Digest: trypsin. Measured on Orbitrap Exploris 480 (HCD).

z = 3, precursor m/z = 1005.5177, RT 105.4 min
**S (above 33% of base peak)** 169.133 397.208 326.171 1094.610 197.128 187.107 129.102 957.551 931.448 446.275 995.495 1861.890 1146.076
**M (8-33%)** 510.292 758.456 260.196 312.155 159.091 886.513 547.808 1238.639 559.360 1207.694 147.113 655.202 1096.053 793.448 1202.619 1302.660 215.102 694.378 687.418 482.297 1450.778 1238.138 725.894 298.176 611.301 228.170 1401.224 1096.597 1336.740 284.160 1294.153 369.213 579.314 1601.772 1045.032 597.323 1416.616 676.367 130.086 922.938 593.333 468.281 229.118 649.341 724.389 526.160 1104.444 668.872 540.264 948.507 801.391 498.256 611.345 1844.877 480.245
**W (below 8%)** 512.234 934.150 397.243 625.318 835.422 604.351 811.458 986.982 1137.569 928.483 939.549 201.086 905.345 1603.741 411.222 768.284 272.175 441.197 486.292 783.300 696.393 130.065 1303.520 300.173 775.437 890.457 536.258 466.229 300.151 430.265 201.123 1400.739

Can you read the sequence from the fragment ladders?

Precursor at m/z 1005.5177 and 3+, hence neutral mass 3013.531 Da.

Starting from water plus a proton (19.018), the y series reads from the C-terminus:
y1 147.113: +128.095 = K
y2 260.196: +113.083 = L/I
y3 446.275: +186.079 = W
y4 559.360: +113.085 = L/I
y5 687.418: +128.058 = Q
y6 758.456: +71.038 = A
y7 886.513: +128.057 = Q
y8 957.551: +71.038 = A
y9 1094.610: +137.059 = H
y10 1207.694: +113.084 = L/I
y11 1336.740: +129.046 = E
y12 1450.778: +114.038 = N
y13 1601.772: +150.994 = C(+47.98)
y15 1861.890: +260.118 = a mass that would fit L/I + M(+15.99), or P + Y
Gap between the last y ion and the whole peptide (MH+): 1152.65 = a gap of unknown composition

The b ladder begins at 1.007 (a proton) and is read from the N-terminus:
b2 215.102: +214.095 = a mass that would fit D + V
b3 312.155: +97.053 = P
b4 411.222: +99.067 = V
b5 540.264: +129.042 = E
b6 611.301: +71.037 = A
b7 724.389: +113.088 = L/I

The complement of y 1861.890 lies 429.27 from b 724.389: a gap of unknown composition

Putting the steps together: [gap 214.095]PVEAL[gap 429.27][gap 260.118]C(triox)NELHAQAQLWLK. This is not a full sequence. Any L could be I.

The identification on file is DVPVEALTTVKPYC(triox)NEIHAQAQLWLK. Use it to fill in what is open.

214.095 Da is DV, whose residues add up to 214.095.
429.27 Da is TTVK, whose residues add up to 429.259.
260.118 Da is PY, whose residues add up to 260.116.
Calculated mass 3013.522 Da; observed 3013.531 Da.

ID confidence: fairly high
Annotation:
- y1-H2O, 129.102
- y1-NH3, 130.086
- y1, 147.113
- immonium W, 159.091
- int. VP-CO, 169.133
- a2, 187.107
- int. VP, 197.128
- int. EA, 201.086
- int. TV, 201.123
- b2, 215.102
- int. VK, 228.170
- int. VE, 229.118
- y2, 260.196
- a3, 284.160
- b3, 312.155
- int. PVE, 326.171
- int. PVEA, 397.208
- b4, 411.222
- int. TTVK, 430.265
- y3, 446.275
- int. PVEAL, 510.292
- int. PYC(triox)N, 526.160
- b5, 540.264
- y9²⁺, 547.808
- y4, 559.360
- y10²⁺, 604.351
- b6, 611.301
- int. PYC(triox)NE, 655.202
- y11²⁺, 668.872
- y5, 687.418
- a7, 696.393
- b7, 724.389
- y12²⁺, 725.894
- y6, 758.456
- int. PYC(triox)NEI, 768.284
- y13²⁺, 801.391
- y7, 886.513
- y15-NH3²⁺, 922.938
- y15²⁺, 931.448
- y24³⁺, 934.150
- y8, 957.551
- y16-NH3²⁺, 986.982
- y16²⁺, 995.495
- y17²⁺, 1045.032
- y9, 1094.610
- y19-NH3²⁺, 1137.569
- y19²⁺, 1146.076
- y20²⁺, 1202.619
- y10, 1207.694
- y21²⁺, 1238.138
- y21²⁺ iso1, 1238.639
- y22-NH3²⁺, 1294.153
- y22²⁺, 1302.660
- y11, 1336.740
- y12, 1450.778
- y13, 1601.772
- y15-NH3, 1844.877
- y15, 1861.890